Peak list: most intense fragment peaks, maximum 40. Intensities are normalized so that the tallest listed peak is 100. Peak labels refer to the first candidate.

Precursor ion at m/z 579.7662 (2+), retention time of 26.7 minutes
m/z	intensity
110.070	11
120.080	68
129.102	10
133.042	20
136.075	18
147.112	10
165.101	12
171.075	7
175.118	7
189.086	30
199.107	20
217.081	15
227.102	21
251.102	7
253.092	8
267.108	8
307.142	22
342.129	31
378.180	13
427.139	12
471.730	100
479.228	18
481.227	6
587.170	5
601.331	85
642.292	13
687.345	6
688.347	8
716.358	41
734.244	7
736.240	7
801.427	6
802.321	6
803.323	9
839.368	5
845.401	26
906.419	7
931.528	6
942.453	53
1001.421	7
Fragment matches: y(1) (175.12); a(2) (189.09); internal EP-CO (199.11); b(2) (217.08); internal EP (227.10); internal PED (342.13); y(8)^2+ (471.73); y(5) (601.33); y(6) (716.36); y(7) (845.40); y(8) (942.45)
Assignment: SEPEDPVTER - 99%
Modifications: none
Molecular formula: C47H75N13O21
Backbone bonds with an ion: 5 of 9
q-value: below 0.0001
Protein: Chitobiosyldiphosphodolichol beta-mannosyltransferase (ALG1, Q9BT22)
Measured neutral mass: 1157.518 Da
Residues whose order the peaks leave open: S1-E2, P6-E9
Likely co-fragmented peptide: FC[Carbamidomethyl]EHC[Carbamidomethyl]PTC[Carbamidomethyl]YTAC[Carbamidomethyl]K/3 at m/z 578.55, with y(1) (147.11); y(2) (307.14); y(3) (378.18); y(4) (479.23); y(5) (642.29); b(5) (734.24); y(6) (802.32)

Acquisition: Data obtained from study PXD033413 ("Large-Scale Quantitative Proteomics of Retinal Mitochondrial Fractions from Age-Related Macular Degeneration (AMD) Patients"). Sample from Homo sapiens. Sample conditions: material: retinal pigment epithelium, organelle-enriched fraction; clinical group: no AMD (Minnesota Grading System stage 1). Protease: trypsin. Tandem mass spectra were obtained on Orbitrap Fusion Lumos.